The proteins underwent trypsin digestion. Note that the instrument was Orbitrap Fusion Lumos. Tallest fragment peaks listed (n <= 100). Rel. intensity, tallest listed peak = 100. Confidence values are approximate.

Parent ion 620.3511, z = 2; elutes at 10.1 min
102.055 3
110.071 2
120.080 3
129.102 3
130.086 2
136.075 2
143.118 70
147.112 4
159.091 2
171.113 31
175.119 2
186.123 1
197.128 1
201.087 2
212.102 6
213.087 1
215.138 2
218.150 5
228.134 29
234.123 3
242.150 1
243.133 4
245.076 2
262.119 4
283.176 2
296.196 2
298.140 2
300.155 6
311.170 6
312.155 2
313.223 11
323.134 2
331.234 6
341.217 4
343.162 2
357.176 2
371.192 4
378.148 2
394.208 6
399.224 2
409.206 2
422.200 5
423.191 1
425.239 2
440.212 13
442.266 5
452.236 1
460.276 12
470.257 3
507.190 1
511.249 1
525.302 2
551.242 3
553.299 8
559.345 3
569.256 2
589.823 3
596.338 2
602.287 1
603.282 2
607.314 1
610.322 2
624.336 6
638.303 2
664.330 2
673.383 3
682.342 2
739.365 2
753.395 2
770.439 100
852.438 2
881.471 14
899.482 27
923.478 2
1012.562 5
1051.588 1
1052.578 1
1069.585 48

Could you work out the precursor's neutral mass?
1238.688 Da; that is (m/z − 1.00728) times 2.

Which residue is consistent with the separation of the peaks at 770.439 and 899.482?
Spacing 129.043 -> glutamate (E), residue mass 129.043.

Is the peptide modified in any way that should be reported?
The answer is no.

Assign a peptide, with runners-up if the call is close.
* LENIAKTEPPK: 95%

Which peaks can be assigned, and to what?
147.112 y1 +K | 341.217 y3 +PP | 442.266 y8²⁺ | 243.133 b2 +LE | 357.176 b3 +N | 470.257 b4 +I | 770.439 b7 +AKT | 899.482 b8 +E | 129.102 y1-H2O | 130.086 y1-NH3 | 553.299 y5-H2O | 881.471 b8-H2O | 215.138 a2 | 313.223 int IAK | 102.055 E immonium